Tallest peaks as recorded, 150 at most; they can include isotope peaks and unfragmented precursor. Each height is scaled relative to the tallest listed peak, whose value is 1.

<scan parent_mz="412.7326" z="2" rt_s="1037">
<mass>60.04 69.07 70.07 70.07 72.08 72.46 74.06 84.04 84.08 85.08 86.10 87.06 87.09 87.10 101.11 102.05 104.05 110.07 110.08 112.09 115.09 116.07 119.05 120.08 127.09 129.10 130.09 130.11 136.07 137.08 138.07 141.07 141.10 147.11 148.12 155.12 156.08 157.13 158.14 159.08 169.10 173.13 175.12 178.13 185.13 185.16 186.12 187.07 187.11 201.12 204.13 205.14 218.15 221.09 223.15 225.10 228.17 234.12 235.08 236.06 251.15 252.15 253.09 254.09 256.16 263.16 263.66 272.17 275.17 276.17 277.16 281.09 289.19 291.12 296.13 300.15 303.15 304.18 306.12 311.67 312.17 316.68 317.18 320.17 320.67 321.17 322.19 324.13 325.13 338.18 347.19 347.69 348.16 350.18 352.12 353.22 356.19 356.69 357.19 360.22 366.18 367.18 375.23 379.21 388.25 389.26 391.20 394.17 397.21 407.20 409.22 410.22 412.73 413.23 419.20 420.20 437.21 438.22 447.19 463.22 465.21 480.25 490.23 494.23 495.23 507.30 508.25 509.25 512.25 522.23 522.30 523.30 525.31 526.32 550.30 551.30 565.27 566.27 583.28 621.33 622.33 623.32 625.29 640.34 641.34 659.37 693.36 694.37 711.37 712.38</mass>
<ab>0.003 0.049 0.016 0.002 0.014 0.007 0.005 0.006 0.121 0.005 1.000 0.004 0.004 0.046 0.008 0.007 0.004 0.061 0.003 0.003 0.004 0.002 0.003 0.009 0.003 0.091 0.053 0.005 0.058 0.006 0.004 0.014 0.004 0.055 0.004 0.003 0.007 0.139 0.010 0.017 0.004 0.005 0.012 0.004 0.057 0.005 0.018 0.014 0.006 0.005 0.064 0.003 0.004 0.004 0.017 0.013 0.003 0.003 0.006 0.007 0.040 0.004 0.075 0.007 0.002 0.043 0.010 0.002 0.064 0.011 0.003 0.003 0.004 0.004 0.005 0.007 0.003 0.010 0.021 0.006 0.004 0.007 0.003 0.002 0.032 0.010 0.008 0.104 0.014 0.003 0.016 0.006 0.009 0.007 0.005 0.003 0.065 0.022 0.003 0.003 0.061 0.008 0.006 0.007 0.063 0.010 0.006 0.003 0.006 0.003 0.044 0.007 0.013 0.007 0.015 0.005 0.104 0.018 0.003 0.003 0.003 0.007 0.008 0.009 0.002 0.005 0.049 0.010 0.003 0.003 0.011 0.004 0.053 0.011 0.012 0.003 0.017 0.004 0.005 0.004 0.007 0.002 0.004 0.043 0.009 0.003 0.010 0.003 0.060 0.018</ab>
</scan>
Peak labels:
y(1) +K 147.11
y(2) +G 204.13
y(3) +A 275.17
y(4) +L 388.25
y(5) +H 525.31
y(5)²⁺ 263.16
y(6) +D 640.34
y(6)²⁺ 320.67
y(7) +A 711.37
y(7)²⁺ 356.19
b(2) +IA 185.13
b(3) +D 300.15
b(4) +H 437.21
b(5) +L 550.30
b(6) +A 621.33
y(1)-H2O 129.10
y(1)-NH3 130.09
y(2)-H2O 186.12
y(2)-NH3 187.11
y(6)-H2O 622.33
y(6)-NH3 623.32
y(6)-H2O²⁺ 311.67
y(7)-H2O 693.36
y(7)-H2O²⁺ 347.19
b(4)-H2O 419.20
a(2) 157.13
a(4) 409.22
a(5) 522.30
prec²⁺ 412.73
internal AD-CO 159.08
internal AD 187.07
internal HL-CO 223.15
internal DH-CO 225.10
internal HL 251.15
internal DH 253.09
internal HLA 322.19
internal ADH 324.13
internal DHL 366.18
internal HLAG 379.21
immonium K-NH3 84.08
immonium L/I 86.10
immonium K 101.11
immonium H 110.07
immonium K-NH3 iso1 85.08
immonium L/I iso1 87.10
y(1)-H2O iso1 130.11
y(1) iso1 148.12
a(2) iso1 158.14
y(2) iso1 205.14
internal HL iso1 252.15
internal DH iso1 254.09
y(5)²⁺ iso1 263.66
y(3) iso1 276.17
y(6)²⁺ iso1 321.17
internal ADH iso1 325.13
y(7)-H2O²⁺ iso1 347.69
y(7)²⁺ iso1 356.69
y(7)²⁺ iso2 357.19
internal DHL iso1 367.18
y(4) iso1 389.26
a(4) iso1 410.22
b(4) iso1 438.22
a(5) iso1 523.30
y(5) iso1 526.32
b(5) iso1 551.30
y(6) iso1 641.34
y(7)-H2O iso1 694.37
y(7) iso1 712.38
Proposed peptides:
* IADHLAGK [99%]
Modified residues: none; Molecular formula: C36H61N11O11; Precursor error: -5.5 ppm; Matched intensity: 84%; Cleavages seen: 7 of 7; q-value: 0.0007; Taxon: Nitrospira moscoviensis; Peptide ends: one end was not made by the enzyme

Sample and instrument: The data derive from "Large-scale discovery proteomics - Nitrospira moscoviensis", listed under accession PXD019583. The sample originates from Nitrospira moscoviensis. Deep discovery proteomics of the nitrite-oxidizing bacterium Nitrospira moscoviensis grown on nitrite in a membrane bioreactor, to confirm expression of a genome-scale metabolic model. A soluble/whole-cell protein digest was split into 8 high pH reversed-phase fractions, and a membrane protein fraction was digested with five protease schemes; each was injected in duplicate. Digestion enzyme: trypsin. Instrument | Q Exactive.